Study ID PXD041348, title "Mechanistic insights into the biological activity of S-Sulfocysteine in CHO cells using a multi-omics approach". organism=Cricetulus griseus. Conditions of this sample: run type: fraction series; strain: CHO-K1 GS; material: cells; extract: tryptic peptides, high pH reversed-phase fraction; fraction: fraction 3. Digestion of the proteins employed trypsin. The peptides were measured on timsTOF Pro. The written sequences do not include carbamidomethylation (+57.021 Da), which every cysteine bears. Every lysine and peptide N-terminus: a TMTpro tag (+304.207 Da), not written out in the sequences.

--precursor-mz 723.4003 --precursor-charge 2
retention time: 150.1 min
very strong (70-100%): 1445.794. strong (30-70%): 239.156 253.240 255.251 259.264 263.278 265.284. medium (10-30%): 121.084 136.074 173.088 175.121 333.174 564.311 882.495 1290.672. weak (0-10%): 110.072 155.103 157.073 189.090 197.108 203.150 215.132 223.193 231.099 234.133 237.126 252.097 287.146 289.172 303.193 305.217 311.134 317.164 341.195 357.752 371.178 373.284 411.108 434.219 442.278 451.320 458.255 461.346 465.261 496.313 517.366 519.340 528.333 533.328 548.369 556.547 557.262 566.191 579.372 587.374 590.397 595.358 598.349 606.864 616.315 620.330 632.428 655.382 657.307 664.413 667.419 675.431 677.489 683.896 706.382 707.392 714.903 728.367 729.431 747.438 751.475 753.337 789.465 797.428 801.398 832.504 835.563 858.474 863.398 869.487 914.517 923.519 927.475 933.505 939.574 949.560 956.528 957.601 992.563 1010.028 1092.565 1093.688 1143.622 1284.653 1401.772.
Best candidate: TLFTDLFER (fair, 80%)
Observed mass: 1444.786 Da
Fragment ions:
- 175.121: y1
- 305.217: intact tag
- 519.340: b2
- 564.311: y4
- 714.903: precursor-NH3^2
- 882.495: b5
- 927.475: y7